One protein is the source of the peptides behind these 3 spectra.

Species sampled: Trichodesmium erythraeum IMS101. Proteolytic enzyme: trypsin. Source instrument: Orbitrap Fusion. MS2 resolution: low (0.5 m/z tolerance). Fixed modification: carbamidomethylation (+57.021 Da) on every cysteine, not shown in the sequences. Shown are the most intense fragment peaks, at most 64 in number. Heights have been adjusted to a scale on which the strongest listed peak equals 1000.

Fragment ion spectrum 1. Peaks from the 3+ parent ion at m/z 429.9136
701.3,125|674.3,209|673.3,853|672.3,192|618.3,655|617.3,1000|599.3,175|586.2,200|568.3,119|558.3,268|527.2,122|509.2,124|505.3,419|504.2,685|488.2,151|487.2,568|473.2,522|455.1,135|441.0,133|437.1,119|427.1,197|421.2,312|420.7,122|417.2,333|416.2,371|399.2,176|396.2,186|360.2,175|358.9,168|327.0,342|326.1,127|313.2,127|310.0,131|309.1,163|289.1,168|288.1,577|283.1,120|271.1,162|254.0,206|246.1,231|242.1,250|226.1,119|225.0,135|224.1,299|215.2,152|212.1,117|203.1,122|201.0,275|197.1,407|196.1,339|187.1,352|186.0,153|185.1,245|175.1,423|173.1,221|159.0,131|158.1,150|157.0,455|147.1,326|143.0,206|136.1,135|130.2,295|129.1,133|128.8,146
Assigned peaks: 487.2 y5, 416.2 y4, 327.0 b4-H2O, 147.1 y1, 558.3 y6, 246.1 y2, 143.0 b2, 672.3 y7, 399.2 y4-NH3, 488.2 y5 isotope, 527.2 b6-H2O
Peptide candidates:
- AATTISANAAGIVK (prob. 99%)

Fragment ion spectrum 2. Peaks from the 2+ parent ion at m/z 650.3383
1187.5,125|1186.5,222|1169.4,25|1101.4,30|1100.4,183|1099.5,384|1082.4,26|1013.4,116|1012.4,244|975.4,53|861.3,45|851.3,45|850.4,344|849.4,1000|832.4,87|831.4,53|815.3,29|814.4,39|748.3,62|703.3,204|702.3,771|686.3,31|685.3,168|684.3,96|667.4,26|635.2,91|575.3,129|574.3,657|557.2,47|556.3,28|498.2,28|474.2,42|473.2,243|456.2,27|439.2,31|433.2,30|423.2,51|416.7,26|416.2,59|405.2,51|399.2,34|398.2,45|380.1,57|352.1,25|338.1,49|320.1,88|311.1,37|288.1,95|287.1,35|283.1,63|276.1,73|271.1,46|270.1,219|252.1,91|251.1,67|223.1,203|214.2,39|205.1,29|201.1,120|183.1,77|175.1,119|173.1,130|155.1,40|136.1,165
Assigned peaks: 849.4 y7, 702.3 y6, 574.3 y5, 1099.5 y9, 850.4 y7 isotope, 1012.4 b9 or y8, 473.2 y4, 1186.5 y10, 270.1 b3-H2O or y2-H2O, 703.3 y6 isotope, 1100.4 y9 isotope, 685.3 y6-NH3, 136.1 Y immonium, 173.1 a2, 575.3 y5 isotope, 1187.5 y10 isotope, 201.1 b2, 175.1 y1, 684.3 y6-H2O, 288.1 b3 or y2, 832.4 y7-NH3, 183.1 b2-H2O, 416.2 y3, 831.4 y7-H2O, 423.2 a4, 557.2 y5-NH3, 398.2 y3-H2O, 474.2 y4 isotope, 686.3 y6-NH3 isotope, 433.2 b4-H2O, 556.3 y5-H2O, 456.2 y4-NH3, 1082.4 y9-NH3, 1169.4 y10-NH3
Peptide candidates:
- LSSYFQTGQLR (prob. 99%)

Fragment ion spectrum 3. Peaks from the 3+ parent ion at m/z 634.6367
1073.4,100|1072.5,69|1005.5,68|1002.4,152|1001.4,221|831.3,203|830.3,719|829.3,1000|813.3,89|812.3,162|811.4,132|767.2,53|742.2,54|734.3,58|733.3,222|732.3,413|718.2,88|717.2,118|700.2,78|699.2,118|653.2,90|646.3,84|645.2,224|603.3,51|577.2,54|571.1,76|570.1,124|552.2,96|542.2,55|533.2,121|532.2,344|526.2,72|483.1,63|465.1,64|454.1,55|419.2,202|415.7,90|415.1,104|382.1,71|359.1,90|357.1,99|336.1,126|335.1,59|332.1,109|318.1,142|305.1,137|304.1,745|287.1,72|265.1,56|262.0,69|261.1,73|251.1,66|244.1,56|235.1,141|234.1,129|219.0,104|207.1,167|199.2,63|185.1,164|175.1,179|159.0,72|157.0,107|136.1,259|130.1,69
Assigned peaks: 829.3 y7, 304.1 y2, 732.3 y6, 532.2 y4, 136.1 Y immonium, 645.2 y5, 733.3 y6 isotope, 1001.4 y9, 419.2 y3, 175.1 y1, 207.1 a2, 812.3 b7-H2O or y7-NH3, 1002.4 y9 isotope, 318.1 b3-H2O, 235.1 b2, 811.4 y7-H2O, 336.1 b3, 570.1 b5, 533.2 y4 isotope, 717.2 b6, 699.2 b6-H2O, 157.0 y1-H2O, 415.1 y7^2+, 1073.4 b10, 552.2 b5-H2O, 646.3 y5 isotope, 287.1 y2-NH3, 1072.5 y10, 542.2 a5, 742.2 b14^2+
Peptide candidates:
- YATYAM(+15.99)LAGDPSILDER (prob. 99%)

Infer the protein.
Allophycocyanin, beta subunit (Tery_3649, Q10YG1).

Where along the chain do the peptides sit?
LSSYFQTGQLR (27-37), AATTISANAAGIVK (40-53), YATYAMLAGDPSILDER (91-107).

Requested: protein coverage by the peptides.
Coverage 26% (42/161 residues).